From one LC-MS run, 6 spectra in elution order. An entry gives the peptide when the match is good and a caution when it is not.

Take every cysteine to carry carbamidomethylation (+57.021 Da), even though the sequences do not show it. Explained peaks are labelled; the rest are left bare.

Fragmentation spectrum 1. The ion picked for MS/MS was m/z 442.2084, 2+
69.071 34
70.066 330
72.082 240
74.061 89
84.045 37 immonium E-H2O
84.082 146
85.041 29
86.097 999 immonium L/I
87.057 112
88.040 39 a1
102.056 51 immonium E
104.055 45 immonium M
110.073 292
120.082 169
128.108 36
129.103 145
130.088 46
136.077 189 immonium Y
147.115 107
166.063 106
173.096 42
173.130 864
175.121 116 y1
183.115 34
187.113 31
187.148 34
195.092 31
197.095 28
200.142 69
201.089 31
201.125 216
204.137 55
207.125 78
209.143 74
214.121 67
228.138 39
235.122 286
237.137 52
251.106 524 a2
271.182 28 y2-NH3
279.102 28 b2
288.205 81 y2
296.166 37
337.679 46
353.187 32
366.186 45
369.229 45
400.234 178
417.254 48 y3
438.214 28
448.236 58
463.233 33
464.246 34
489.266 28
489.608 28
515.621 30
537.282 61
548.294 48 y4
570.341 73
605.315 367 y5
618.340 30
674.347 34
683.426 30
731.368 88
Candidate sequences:
  DYGMELR [80%]
  something else [20%]

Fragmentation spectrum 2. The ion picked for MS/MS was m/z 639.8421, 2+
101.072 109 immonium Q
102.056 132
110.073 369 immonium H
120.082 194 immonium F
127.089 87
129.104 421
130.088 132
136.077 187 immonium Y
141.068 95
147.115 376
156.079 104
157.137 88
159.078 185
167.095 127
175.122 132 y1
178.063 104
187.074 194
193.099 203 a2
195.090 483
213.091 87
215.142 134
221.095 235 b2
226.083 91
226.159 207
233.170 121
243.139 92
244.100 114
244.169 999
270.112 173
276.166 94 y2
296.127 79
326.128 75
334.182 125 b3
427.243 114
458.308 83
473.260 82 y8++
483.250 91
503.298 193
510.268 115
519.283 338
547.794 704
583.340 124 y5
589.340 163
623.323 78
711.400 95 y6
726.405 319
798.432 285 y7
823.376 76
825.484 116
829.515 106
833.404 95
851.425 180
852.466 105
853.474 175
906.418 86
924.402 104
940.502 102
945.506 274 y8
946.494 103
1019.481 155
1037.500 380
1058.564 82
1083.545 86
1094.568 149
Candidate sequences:
  GYLFSQGHLTR [95%]
Molecular formula: C58H87N17O16 | Error: +14.0 ppm | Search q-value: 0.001 | Residues whose order the peaks leave open: G1-Y2, G7-L9

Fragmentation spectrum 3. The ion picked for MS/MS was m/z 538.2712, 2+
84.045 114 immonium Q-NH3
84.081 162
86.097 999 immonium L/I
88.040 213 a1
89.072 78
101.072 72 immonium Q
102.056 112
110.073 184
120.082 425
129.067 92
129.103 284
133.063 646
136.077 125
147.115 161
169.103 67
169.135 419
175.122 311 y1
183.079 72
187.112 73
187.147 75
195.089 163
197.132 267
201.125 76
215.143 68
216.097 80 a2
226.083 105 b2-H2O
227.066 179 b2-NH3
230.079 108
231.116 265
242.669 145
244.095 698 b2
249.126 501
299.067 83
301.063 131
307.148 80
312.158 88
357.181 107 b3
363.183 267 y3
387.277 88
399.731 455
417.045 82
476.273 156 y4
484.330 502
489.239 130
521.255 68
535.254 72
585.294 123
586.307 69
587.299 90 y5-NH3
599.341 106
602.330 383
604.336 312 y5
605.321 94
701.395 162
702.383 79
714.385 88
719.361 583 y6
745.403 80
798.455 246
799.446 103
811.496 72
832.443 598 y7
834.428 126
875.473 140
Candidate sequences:
  DQLDQLGMR [99%]
Molecular formula: C43H74N14O16S | Error: +14.0 ppm | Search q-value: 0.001 | Residues whose order the peaks leave open: D1-Q2, G7-M8

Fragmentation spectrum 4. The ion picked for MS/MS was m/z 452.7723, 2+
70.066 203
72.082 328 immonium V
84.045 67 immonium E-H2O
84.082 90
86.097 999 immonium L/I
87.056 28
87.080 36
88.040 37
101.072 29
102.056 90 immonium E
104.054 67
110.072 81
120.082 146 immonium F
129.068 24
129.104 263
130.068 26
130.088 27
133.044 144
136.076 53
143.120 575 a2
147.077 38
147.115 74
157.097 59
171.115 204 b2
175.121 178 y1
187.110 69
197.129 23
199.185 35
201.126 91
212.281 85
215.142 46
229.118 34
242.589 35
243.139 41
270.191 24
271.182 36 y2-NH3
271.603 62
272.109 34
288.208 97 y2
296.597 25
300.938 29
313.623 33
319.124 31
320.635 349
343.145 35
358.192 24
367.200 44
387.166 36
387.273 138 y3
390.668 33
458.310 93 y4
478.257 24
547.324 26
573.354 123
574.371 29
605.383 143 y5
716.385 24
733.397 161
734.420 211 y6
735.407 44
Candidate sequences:
  GLEFAVIR [99%]
Molecular formula: C42H69N11O11 | Error: +13.5 ppm | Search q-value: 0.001 | Residues whose order the peaks leave open: G1-L2

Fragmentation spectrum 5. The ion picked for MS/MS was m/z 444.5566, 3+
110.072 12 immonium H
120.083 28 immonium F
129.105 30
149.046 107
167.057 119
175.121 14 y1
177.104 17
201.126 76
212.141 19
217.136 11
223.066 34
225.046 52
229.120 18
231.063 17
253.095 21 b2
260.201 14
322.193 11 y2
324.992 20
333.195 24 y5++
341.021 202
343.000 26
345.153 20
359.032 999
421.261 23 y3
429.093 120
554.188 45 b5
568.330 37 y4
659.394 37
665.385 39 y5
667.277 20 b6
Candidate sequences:
  DHGDELPFVFR [90%]
Molecular formula: C61H86N16O18 | Error: +13.0 ppm | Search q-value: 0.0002 | Residues whose order the peaks leave open: D1-H2, G3-E5

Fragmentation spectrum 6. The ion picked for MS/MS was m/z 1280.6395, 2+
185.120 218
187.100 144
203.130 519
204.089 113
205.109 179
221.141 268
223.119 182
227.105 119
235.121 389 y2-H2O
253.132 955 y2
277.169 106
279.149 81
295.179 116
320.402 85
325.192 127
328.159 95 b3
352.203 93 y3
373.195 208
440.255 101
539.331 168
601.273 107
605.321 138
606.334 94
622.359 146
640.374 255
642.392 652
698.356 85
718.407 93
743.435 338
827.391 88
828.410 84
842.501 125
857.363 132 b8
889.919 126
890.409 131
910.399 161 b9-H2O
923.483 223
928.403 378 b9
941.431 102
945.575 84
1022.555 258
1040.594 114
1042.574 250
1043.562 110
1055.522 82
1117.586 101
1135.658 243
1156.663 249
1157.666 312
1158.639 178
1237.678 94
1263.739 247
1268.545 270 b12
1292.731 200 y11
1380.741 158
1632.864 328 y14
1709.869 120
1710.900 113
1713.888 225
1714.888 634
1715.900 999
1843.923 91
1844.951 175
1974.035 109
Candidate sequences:
  TPEPESSEAPQDPLNWFGILVPH [60%]
  something else [40%]

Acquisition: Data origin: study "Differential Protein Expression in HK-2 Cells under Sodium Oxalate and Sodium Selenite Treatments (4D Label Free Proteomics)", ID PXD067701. Taxonomy: Homo sapiens. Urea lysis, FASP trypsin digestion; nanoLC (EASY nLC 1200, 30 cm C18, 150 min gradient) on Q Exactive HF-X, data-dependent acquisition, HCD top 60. The sample: strain: HK-2; material: cells. Enzyme used for proteolysis: trypsin. Fragmentation: HCD.